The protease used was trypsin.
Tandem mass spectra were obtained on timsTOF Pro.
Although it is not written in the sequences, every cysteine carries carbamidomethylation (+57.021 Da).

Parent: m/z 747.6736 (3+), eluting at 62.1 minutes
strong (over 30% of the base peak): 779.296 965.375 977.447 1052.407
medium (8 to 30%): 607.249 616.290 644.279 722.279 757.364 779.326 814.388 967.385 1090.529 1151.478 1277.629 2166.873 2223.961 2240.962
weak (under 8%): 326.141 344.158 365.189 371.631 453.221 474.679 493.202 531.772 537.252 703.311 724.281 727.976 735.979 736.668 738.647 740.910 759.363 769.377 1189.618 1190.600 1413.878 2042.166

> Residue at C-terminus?
Lysine (K)

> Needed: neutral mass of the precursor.
2239.999 Da [(m/z − 1.00728) × 3].

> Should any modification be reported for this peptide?
None.

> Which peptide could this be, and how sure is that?
- NQTHYIYGIVSWGDNCGEK, 98%

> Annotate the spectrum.
m/z 326.141: b3-H2O
m/z 344.158: b3
m/z 474.679: y8-NH3(2+)
m/z 493.202: y4
m/z 537.252: b9-NH3(2+)
m/z 607.249: y5
m/z 644.279: b5
m/z 722.279: y6
m/z 757.364: b6
m/z 779.296: y7
m/z 965.375: y8
m/z 977.447: b8
m/z 1052.407: y9
m/z 1090.529: b9
m/z 1151.478: y10

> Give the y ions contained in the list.
y4, y5, y6, y7, y8, y9 and y10.

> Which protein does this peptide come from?
trypsin (A0A8C2J0K8, Cyprinus carpio), residues 572 to 590 (other genes whose proteins hold it: 5).

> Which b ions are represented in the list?
b3, b5, b6, b8 and b9.

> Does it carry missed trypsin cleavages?
It has none.